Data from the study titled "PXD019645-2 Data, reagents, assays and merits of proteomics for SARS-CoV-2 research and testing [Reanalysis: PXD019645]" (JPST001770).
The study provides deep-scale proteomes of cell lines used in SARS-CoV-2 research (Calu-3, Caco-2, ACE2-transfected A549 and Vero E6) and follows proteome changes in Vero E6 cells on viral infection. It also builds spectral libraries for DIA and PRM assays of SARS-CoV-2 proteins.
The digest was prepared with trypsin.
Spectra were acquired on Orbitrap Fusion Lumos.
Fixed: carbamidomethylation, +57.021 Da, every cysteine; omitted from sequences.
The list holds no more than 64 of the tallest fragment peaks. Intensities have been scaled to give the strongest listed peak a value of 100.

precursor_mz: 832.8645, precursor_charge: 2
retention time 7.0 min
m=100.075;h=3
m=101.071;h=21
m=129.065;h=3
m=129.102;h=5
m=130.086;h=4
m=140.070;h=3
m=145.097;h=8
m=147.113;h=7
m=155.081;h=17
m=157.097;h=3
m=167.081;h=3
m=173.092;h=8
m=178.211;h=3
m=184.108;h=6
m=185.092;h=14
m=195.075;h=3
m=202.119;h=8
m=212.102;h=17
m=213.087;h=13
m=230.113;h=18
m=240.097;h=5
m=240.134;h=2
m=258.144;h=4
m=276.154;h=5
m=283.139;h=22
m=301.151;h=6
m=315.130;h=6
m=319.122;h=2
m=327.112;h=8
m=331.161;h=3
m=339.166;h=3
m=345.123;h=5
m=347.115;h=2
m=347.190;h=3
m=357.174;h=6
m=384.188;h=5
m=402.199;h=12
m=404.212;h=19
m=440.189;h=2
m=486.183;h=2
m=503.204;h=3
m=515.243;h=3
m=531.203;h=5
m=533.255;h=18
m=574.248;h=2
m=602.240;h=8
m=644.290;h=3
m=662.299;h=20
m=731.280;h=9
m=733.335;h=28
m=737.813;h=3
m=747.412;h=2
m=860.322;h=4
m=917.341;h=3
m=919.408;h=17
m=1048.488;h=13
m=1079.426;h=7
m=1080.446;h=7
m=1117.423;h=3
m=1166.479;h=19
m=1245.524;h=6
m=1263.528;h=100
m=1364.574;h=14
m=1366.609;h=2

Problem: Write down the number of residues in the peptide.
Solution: 15 residues.

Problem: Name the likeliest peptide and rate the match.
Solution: ATQTPSCWAEEGAEK
Confidence: confident

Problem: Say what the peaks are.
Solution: immonium Q = 101.071, int(GA) = 129.065, y1-H2O = 129.102, y1-NH3 = 130.086, a2 = 145.097, y1 = 147.113, b2-H2O = 155.081, int(PS-CO) = 157.097, int(PS-H2O) = 167.081, b2 = 173.092, int(PS) = 185.092, int(TQ-CO) = 202.119, int(TQ-H2O) = 212.102, int(TQ) = 230.113, y2-H2O = 258.144, y2 = 276.154, b3-H2O = 283.139, b3 = 301.151, int(CW-CO) = 319.122, int(PSC-H2O) = 327.112, int(TQT) = 331.161, int(PSC) = 345.123, int(CW) = 347.115, y3 = 347.190, b4-H2O = 384.188, b4 = 402.199, y4 = 404.212, y5-H2O = 515.243, int(PSCW) = 531.203, y5 = 533.255, int(PSCWA) = 602.240, y6-H2O = 644.290, y6 = 662.299, int(PSCWAE) = 731.280, y7 = 733.335, y13-H2O++ = 737.813, y8 = 919.408, y10 = 1166.479, y11-H2O = 1245.524, y11 = 1263.528, y12 = 1364.574

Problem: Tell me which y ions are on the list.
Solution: y1, y2, y3, y4, y5, y6, y7, y8, y10, y11 and y12.